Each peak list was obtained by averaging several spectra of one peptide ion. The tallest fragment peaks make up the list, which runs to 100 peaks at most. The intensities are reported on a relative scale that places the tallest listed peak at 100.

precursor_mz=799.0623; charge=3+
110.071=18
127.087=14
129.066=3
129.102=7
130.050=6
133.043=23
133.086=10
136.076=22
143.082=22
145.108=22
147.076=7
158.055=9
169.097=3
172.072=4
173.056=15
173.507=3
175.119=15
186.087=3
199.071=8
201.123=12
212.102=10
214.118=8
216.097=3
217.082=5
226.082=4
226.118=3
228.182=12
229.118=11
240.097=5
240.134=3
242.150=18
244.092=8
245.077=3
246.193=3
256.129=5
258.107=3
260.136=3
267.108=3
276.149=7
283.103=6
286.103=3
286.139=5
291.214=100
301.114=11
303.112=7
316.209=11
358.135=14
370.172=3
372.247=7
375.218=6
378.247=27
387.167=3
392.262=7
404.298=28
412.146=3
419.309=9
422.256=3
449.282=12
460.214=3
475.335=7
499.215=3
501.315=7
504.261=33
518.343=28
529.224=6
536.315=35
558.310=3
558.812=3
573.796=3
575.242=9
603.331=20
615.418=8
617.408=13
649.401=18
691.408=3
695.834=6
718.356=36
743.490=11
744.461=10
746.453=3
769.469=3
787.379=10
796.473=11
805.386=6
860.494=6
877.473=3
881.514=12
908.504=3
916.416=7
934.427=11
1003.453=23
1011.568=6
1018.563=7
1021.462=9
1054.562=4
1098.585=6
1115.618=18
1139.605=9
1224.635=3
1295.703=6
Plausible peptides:
1. (+144.10)-MVEVDSESVC(+57.02)PGTNEVNLK(+144.10): 0.99
Molecular formula: C94[13C]6H167N25[15N]2O36S2; Cleavages seen: 16 of 18; Order not shown by the fragments: V9-C10, G12-T13
Peak annotations:
291.214	y1
718.356	b5
504.261	b3
518.343	y3
404.298	y2
133.043	imm. C(cam)
1003.453	b8-H2O
145.108	intact tag
603.331	b4
1115.618	y9
617.408	y4
934.427	b7
787.379	b6-H2O
1021.462	b8
276.149	b1
501.315	y3-NH3
1018.563	y8
916.416	b7-H2O
375.218	b2
1098.585	y9-NH3
805.386	b6
860.494	y6
256.129	int(PGT)
746.453	y5
558.812	y9++ 13C
370.172	int(PGTN)
558.310	y9++
499.215	int(PGTNE)

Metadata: Organism of origin: Plasmodium falciparum. Ions fragmented via HCD.